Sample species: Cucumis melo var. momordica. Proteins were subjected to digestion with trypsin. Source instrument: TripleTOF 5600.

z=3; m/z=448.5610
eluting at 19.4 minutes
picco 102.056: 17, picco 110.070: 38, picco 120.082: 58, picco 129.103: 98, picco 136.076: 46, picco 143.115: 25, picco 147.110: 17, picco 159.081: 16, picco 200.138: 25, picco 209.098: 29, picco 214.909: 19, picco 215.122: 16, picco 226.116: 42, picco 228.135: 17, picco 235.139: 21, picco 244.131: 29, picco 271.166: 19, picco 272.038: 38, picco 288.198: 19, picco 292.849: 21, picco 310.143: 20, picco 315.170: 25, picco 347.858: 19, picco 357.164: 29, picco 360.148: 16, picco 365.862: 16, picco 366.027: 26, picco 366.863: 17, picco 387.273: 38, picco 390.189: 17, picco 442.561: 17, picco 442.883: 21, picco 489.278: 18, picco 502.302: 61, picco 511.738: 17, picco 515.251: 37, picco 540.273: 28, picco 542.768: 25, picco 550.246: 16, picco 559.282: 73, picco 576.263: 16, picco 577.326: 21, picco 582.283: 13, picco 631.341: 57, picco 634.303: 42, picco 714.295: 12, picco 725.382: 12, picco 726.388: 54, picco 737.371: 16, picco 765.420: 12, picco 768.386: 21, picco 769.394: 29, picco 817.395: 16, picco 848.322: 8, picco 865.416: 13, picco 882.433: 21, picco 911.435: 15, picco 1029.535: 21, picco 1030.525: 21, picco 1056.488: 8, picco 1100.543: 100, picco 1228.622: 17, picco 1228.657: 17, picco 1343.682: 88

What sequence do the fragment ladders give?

For the precursor at m/z 448.5610 in charge state 3+, the neutral mass is 1342.661 Da.

y ladder (C-terminus first), start = water + proton (19.018):
y2 288.198: +269.180 = possibly L/I + R
y3 387.273: +99.075 = V
y4 502.302: +115.029 = D
y5 631.341: +129.039 = E
y6 768.386: +137.045 = H
y7 882.433: +114.047 = N
y9 1100.543: +218.110 = possibly A + F
y10 1228.657: +128.114 = K
From the final y ion to the full peptide (MH+): 115.01 = D

The b series goes from the N-terminus, and its starting value is a proton (1.007):
b2 244.131: +243.124 = possibly D + K, or R + S
b3 315.170: +71.039 = A
b ion 1056.488: +741.318 = unidentified residues
The whole peptide (MH+ - H2O) lies 269.17 above the last b ion, matching possibly L/I + R

Across the two ladders, b 315.170 to the complement of y 882.433: 147.07 = F

Partial sequence: DKAFNHEDV<gap 269.180>.

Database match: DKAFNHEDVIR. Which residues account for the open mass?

269.180 = IR (calculated 269.185)
Its calculated mass is 1342.663 Da, and the precursor gives 1342.661.

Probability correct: 0.99
What each peak is: 1100.543 -> y9+; 502.302 -> y4+; 120.082 -> Imm-F; 631.341 -> y5+; 226.116 -> b2-H2O+; 110.070 -> Imm-H; 387.273 -> y3+; 515.251 -> y8++; 244.131 -> b2+; 315.170 -> b3+; 442.883 -> precursor-NH3+++; 768.386 -> y6+; 882.433 -> y7+; 288.198 -> y2+; 1228.657 -> y10+; 102.056 -> Imm-E; 442.561 -> precursor-H2O+++; 865.416 -> y7-NH3+; 1056.488 -> b9+